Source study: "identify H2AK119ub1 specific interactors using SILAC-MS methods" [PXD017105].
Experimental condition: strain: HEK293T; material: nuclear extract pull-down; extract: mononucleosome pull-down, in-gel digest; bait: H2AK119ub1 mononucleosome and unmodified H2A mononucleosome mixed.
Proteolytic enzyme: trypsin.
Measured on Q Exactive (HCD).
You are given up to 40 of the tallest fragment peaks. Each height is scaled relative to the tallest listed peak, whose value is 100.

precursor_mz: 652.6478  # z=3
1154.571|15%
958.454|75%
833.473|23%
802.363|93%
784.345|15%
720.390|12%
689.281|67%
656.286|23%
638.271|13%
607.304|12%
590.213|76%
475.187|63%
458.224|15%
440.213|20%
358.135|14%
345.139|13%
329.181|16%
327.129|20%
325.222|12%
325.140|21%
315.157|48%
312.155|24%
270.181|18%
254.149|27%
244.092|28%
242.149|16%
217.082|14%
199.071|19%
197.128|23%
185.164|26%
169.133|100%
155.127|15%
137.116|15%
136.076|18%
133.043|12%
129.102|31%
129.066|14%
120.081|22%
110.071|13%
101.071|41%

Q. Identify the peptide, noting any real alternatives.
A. ESLQDTQPVGVLVDC[+57.0215]C[+57.0215]K[+8.0142] (almost certain, 99%)

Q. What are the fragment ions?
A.
155.127  y1
315.157  y2
475.187  y3
590.213  y4
689.281  y5
958.454  y8
217.082  b2
458.224  b4
802.363  b7
1154.571  b11
137.116  y1-H2O
199.071  b2-H2O
312.155  b3-H2O
440.213  b4-H2O
656.286  b6-H2O
784.345  b7-H2O
169.133  internal PV-CO
197.128  internal PV
242.149  internal LQ
244.092  internal QD
254.149  internal PVG
270.181  internal GVL
327.129  internal QDT-H2O
329.181  internal SLQ
345.139  internal QDT
101.071  imm Q
133.043  imm C(cam)

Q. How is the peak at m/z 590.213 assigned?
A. The ion at m/z 590.213 is y4, corresponding to the last 4 residues (DCCK), charge 1+.

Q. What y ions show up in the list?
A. y1, y2, y3, y4, y5 and y8.

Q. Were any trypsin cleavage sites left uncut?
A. Zero.

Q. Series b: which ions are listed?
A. b2, b4, b7 and b11.